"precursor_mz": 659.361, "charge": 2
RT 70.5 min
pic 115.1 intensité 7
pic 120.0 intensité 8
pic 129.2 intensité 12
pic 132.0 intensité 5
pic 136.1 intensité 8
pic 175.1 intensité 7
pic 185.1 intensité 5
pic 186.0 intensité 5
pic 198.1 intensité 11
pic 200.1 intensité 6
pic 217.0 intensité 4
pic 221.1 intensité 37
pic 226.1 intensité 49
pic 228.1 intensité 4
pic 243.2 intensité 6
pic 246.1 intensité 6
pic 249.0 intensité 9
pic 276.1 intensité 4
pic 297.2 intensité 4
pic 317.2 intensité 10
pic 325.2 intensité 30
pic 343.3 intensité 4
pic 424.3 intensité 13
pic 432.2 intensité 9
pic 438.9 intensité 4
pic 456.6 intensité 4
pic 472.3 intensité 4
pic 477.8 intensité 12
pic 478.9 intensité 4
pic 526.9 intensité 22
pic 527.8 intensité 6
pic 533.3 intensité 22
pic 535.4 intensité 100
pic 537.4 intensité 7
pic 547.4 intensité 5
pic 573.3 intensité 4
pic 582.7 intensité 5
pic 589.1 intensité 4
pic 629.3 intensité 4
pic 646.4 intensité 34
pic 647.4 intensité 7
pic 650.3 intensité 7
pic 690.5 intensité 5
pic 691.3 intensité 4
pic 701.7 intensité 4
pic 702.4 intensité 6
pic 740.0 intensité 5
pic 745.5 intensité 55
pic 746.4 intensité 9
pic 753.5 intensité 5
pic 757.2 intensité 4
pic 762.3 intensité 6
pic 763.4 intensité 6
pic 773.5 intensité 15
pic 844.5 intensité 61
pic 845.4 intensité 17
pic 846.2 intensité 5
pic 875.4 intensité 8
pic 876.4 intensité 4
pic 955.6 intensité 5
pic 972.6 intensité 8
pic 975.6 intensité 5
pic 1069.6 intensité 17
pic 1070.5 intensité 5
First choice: TFPQVVLTDAAR
Certainty: 0.99
Also possible: none
Mods: none
Chemical formula: C59H96N16O18
Calculated mass: 1316.7089 Da
Matched intensity: 58%
Cleavages seen: 10 of 11
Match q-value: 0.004
Residues whose order the peaks leave open: T1-F2
Annotated peaks:
120.0,imm. F
175.1,y1
221.1,a2
228.1,y2-H2O
246.1,y2
249.0,b2
317.2,y3
432.2,y4
477.8,y9-H2O²⁺
533.3,y5
535.4,y10²⁺
573.3,b5
629.3,y6-NH3
646.4,y6
647.4,y6 13C
745.5,y7
746.4,y7 13C
844.5,y8
845.4,y8 13C
955.6,y9-NH3
972.6,y9
1069.6,y10
1070.5,y10 13C

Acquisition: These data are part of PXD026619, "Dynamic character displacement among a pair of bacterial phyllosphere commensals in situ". Species listed for the study: Rhizobium sp. Leaf68 and Sphingomonas sp. Leaf257. For digestion, trypsin was used. Instrument used: Orbitrap Fusion. Fragmentation used: HCD. Low-resolution MS/MS; allow 0.5 m/z on fragment masses.